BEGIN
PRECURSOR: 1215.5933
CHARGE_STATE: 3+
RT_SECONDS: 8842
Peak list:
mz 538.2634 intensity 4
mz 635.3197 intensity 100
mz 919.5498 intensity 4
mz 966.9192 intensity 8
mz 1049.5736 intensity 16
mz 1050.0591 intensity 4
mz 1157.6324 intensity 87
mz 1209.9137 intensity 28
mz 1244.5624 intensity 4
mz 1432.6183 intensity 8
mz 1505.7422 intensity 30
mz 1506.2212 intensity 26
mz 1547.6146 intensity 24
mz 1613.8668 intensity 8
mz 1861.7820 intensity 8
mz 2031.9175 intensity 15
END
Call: TFNQDRPQSNEDDGSGLAVQEAKPILQAPPMYK, high
Modified residues: none | Molecular formula: C157H246N44O54S | Mass error: +0.1 ppm | Explained intensity: 91% | Cleavages seen: 8 of 32 | Protein match: ATP-dependent Clp protease adapter protein ClpS (clpS, Q88FS4) | Location: 10-42 | Taxon: Pseudomonas putida | Peptide ends: one end was not made by the enzyme | Order taken from the database: T1-D12, G14-L17, Q20-K23, P24-A28, P30-K33
Ions assigned:
y4: 538.2634
y5: 635.3197
b18^2: 966.9192
y20^2: 1049.5736
y10: 1157.6324
parent-NH3^3: 1209.9137
b23^2: 1244.5624
b12: 1432.6183
b28^2: 1505.7422
b13: 1547.6146
y14: 1613.8668
b17: 1861.7820
b19: 2031.9175

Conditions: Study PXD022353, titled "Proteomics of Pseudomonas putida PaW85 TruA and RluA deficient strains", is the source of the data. Sample source (organism): Pseudomonas putida KT2440. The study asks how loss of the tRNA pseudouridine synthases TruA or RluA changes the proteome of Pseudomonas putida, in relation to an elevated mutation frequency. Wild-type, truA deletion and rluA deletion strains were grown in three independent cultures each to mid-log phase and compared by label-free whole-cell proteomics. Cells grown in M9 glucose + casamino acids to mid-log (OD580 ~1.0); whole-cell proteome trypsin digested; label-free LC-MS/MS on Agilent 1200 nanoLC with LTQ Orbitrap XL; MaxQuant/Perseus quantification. Conditions of this sample: strain: PaW85 (KT2440 isogenic); material: whole cells; genotype: wild type; medium: M9 glucose + casamino acids; time: mid-log phase. Digestion of the proteins employed trypsin. Mass spectrometer: LTQ Orbitrap XL.